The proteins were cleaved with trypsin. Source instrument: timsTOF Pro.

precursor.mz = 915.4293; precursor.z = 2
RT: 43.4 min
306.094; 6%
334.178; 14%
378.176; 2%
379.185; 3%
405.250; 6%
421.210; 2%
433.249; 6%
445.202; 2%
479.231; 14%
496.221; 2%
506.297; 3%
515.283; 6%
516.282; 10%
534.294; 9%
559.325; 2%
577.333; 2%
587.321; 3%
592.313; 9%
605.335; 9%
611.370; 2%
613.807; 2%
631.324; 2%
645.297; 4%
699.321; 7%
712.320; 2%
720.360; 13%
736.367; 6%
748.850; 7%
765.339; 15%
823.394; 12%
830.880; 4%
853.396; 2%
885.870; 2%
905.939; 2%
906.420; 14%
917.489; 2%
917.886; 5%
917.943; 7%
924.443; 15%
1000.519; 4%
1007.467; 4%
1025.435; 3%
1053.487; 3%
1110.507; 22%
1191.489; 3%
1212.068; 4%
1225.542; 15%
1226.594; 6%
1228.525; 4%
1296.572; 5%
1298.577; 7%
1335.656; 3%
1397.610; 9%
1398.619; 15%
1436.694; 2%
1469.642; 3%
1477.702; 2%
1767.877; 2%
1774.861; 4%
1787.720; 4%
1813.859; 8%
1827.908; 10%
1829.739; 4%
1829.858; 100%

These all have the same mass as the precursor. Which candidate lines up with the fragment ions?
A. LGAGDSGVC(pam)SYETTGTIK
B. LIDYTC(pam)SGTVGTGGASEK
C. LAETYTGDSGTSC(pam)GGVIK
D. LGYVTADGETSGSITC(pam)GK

Select D (LGYVTADGETSGSITC(pam)GK). Ion types: b and y; matched: 1 for A, 0 for B, 0 for C and 20 for D.

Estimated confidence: 0.99
Fragment ions: 1829.86 is parent, 1110.51 is y11, 1225.54 is y12, 1398.62 is y14 13C, 924.44 is y9, 479.23 is y4, 906.42 is b9, 334.18 is b3, 720.36 is b7, 823.39 is y8, 516.28 is b5-H2O, 534.29 is b5, 605.34 is b6, 1397.61 is y14, 592.31 is y5, 699.32 is y14++, 748.85 is y15++, 736.37 is y7, 405.25 is a4, 433.25 is b4, 1296.57 is y13, 1007.47 is b10, 1053.49 is y10, 506.30 is a5, 587.32 is b6-H2O, 577.33 is a6, 421.21 is internal-GYVT, 378.18 is y3